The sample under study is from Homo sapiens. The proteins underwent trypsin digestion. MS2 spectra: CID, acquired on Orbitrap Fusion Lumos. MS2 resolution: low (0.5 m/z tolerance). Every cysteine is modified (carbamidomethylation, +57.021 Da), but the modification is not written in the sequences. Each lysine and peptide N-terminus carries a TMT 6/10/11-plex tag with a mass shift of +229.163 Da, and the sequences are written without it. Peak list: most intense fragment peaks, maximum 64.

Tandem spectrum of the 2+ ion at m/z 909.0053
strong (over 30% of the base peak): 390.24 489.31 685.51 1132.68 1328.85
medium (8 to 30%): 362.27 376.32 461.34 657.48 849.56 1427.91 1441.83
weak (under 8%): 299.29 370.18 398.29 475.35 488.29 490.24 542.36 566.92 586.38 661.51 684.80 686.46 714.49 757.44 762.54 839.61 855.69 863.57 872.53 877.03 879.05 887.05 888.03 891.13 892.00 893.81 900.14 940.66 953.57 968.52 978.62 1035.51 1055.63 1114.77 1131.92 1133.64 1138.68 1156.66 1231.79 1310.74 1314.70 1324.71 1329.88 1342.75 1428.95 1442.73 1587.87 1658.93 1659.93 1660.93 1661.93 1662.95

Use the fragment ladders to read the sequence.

The 2+ precursor at m/z 909.0053 corresponds to a neutral mass of 1815.996 Da.

Series: y; read from: C-terminus; start: water plus a proton (19.018):
y1 376.32: +357.30 = K(+229.16)
y2 475.35: +99.03 = V
y3 661.51: +186.16 = W
y4 762.54: +101.03 = T
y5 849.56: +87.02 = S
y6 978.62: +129.06 = E
y7 1035.51: +56.89 = G
y8 1132.68: +97.17 = P
y9 1231.79: +99.11 = V
y10 1328.85: +97.06 = P
y11 1427.91: +99.06 = V
Delta (MH+ - last y): 389.09 = C(+57.02) with the terminal +229.16

For the b series, read from the N-terminus and start from a proton (1.007):
b1 390.24: +389.23 = C(+57.02) with the terminal +229.16
b2 489.31: +99.07 = V
b3 586.38: +97.07 = P
b4 685.51: +99.13 = V
b6 839.61: +154.10 = a gap consistent with G + P
b7 968.52: +128.91 = E
b8 1055.63: +87.11 = S
b9 1156.66: +101.03 = T
b10 1342.75: +186.09 = W
b11 1441.83: +99.08 = V
(MH+ - H2O) less the final b ion: 357.16 = K(+229.16)

With a calculated mass of 1815.996 Da, CVPVPGESTWVK is the matched peptide.

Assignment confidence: very high
Peak labels:
- a1, 362.27
- y1, 376.32
- b1, 390.24
- a2, 461.34
- y2, 475.35
- b2, 489.31
- b2+i, 490.24
- y8(2+), 566.92
- b3, 586.38
- a4, 657.48
- y3, 661.51
- b4, 685.51
- b4+i, 686.46
- y4, 762.54
- b6, 839.61
- y5, 849.56
- precursor-H2O(2+), 900.14
- b7, 968.52
- y6, 978.62
- y7, 1035.51
- b8, 1055.63
- y8-H2O, 1114.77
- y8, 1132.68
- y8+i, 1133.64
- b9-H2O, 1138.68
- b9, 1156.66
- y9, 1231.79
- y10-H2O, 1310.74
- b10-H2O, 1324.71
- y10, 1328.85
- y10+i, 1329.88
- b10, 1342.75
- y11, 1427.91
- y11+i, 1428.95
- b11, 1441.83
- b11+i, 1442.73